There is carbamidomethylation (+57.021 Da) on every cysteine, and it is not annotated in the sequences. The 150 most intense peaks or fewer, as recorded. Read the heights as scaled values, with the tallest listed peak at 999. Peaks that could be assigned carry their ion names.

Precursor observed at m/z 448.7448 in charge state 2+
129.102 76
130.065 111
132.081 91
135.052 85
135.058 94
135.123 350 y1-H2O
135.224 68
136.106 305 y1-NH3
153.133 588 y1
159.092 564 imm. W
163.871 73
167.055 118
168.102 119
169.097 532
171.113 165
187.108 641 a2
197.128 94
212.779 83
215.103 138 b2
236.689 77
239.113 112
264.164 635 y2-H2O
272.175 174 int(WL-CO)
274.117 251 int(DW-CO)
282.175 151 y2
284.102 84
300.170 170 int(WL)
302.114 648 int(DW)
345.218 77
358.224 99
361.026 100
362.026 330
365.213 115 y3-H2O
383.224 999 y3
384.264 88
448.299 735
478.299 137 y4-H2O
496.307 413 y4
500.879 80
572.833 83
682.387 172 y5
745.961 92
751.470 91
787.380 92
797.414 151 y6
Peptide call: VDWLTEK[Label:13C(6)]
Posterior probability: 0.99
Not ruled out: none in contention
Elemental formula: C35[13C]6H63N9O13
Mass error: +0.4 ppm
Backbone bonds with an ion: 6 of 6
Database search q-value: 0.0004
Residues the ladder does not order: none

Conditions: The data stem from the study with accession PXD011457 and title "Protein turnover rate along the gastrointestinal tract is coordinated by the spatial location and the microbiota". The sample analysed here came from Mus musculus. The sample: treatment: germ-free. Peptides were generated by digestion with trypsin. The data were collected using HCD fragmentation.